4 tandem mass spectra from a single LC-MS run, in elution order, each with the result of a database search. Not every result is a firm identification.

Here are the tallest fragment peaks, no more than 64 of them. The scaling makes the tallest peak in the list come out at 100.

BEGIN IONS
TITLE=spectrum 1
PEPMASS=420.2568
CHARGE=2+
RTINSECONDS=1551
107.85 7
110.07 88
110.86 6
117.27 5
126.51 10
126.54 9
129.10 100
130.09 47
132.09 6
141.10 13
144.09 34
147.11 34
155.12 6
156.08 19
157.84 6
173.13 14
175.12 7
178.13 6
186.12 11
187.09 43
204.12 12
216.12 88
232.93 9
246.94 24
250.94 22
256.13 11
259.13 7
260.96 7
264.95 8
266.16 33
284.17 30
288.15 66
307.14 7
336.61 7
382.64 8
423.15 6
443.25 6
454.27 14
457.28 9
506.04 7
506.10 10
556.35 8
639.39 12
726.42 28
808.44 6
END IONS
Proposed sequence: LSK(cam)AVHK (confidence 90%)
What each peak is: H immonium at 110.07; y1-H2O at 129.10; y1-NH3 at 130.09; y1 at 147.11; a2 at 173.13; y2-H2O at 266.16; y2 at 284.17; y4 at 454.27; b4 at 457.28; b5 at 556.35; y5 at 639.39; y6 at 726.42

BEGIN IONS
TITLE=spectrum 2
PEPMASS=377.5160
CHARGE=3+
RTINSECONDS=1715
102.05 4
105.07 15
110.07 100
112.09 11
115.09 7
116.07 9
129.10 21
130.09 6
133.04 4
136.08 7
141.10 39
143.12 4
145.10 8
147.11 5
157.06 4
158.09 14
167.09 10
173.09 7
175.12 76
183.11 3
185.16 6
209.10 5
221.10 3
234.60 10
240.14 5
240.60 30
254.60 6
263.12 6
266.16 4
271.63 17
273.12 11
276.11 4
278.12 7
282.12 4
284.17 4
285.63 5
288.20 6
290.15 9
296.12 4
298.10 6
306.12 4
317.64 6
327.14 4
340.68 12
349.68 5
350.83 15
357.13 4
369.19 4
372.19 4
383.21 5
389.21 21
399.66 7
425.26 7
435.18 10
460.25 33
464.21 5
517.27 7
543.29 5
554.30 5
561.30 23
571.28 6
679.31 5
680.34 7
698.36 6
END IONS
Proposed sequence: unknown

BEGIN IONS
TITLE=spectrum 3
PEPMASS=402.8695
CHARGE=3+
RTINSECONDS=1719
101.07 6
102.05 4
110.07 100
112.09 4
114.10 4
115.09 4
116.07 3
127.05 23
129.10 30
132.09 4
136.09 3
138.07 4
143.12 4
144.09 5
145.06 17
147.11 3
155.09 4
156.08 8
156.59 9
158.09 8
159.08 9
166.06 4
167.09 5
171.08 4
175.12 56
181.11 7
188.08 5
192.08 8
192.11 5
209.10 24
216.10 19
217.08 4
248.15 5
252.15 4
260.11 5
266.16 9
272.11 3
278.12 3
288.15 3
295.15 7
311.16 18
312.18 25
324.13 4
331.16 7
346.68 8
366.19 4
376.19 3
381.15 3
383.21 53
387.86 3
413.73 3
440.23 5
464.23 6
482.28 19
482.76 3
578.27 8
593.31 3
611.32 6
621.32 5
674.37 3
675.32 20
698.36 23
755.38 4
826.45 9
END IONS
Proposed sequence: DAH(cam)KSEVAHR (confidence 45%); or (cam)-DAHKSEVAHR (confidence 25%); or anything else (confidence 30%)
What each peak is (first sequence): E immonium at 102.05; H immonium at 110.07; R-NH3 immonium at 112.09; y2^2+ at 156.59; y1-NH3 at 158.09; a2 at 159.08; y1 at 175.12; internal-AH-CO at 181.11; y3^2+ at 192.11; internal-AH at 209.10; internal-SE at 217.08; y2-NH3 at 295.15; y2 at 312.18; y3-NH3 at 366.19; b3 at 381.15; y3 at 383.21; y7^2+ at 413.73; y4 at 482.28; b5-H2O at 578.27; y5-H2O at 593.31; y5 at 611.32; y6 at 698.36; y7 at 826.45

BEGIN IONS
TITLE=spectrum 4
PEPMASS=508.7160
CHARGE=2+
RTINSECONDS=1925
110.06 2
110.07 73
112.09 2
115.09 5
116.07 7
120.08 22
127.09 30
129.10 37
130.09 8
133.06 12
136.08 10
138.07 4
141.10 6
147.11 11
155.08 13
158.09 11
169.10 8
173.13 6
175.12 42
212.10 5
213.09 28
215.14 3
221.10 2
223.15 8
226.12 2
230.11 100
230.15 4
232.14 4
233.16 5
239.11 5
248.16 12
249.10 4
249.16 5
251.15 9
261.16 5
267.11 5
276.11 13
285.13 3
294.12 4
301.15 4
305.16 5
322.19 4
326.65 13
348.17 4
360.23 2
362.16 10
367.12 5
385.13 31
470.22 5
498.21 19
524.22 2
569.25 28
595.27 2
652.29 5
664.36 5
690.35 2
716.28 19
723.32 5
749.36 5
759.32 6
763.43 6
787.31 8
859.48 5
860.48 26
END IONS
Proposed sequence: SC(cam)HLAM(ox)APN (confidence 99%)
What each peak is: H immonium at 110.07; y1 at 133.06; internal-AP-CO at 141.10; internal-AP at 169.10; y2-H2O at 212.10; y2-NH3 at 213.09; internal-HL-CO at 223.15; y2 at 230.11; internal-HL at 251.15; b5^2+ at 285.13; y3 at 301.15; internal-HLA at 322.19; b3-H2O at 367.12; b3 at 385.13; a4 at 470.22; b4 at 498.21; b5 at 569.25; b6-CH4SO at 652.29; b6 at 716.28; b7-CH4SO at 723.32

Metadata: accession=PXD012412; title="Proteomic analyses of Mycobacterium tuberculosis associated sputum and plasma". Species in the dataset: Mycobacterium tuberculosis and Homo sapiens. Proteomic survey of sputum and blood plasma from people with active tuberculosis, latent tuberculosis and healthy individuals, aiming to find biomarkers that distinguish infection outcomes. Recorded for this sample: extract: FASP tryptic digest. The proteins had been digested by trypsin. How were the spectra acquired? On Q Exactive, using HCD.